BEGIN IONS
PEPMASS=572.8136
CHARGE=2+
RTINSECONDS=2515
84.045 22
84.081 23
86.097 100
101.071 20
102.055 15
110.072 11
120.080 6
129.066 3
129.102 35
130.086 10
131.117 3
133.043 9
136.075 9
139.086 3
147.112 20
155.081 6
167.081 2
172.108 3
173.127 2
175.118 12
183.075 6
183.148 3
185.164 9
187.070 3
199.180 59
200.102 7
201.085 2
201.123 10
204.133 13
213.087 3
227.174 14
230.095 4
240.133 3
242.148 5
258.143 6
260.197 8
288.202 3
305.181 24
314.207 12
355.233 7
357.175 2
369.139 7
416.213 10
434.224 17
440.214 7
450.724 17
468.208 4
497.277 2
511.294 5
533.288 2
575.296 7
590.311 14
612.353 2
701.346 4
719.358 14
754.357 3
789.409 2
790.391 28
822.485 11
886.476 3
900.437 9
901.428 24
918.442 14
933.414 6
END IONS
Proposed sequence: LIQAEGVETGK, probability 99%
PTMs: none | Chemical formula: C49H85N13O18 | Calculated mass: 1143.6136 Da | Share of listed intensity explained: 75% | Bond coverage: 9 of 10 | Residues the ladder does not order: none
Matched peaks:
86.097  immonium L/I
199.180  a2
129.102  y1-18
790.391  y8
305.181  y3
901.428  y9-17
84.081  immonium K-17
84.045  immonium E-18
101.071  immonium Q
147.112  y1
450.724  y9-18^2
434.224  y4
102.055  immonium E
590.311  y6
918.442  y9
719.358  y7
227.174  b2
204.133  y2
416.213  y4-18
130.086  y1-17
900.437  y9-18
355.233  b3
200.102  int. QA
183.075  int. AE-18
258.143  y5-18^2
242.148  int. IQ
701.346  y7-18
172.108  int. QA-28
187.070  int. EG
357.175  int. AEGV
201.085  int. AE
533.288  y5

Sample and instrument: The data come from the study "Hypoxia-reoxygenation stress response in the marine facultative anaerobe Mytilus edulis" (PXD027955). Biological source: Mytilus edulis. Conditions of this sample: material: digestive gland mitochondria; extract: phosphoprotein enrichment; treatment: normoxic control. The enzyme used for digestion was trypsin. Spectra from Q Exactive.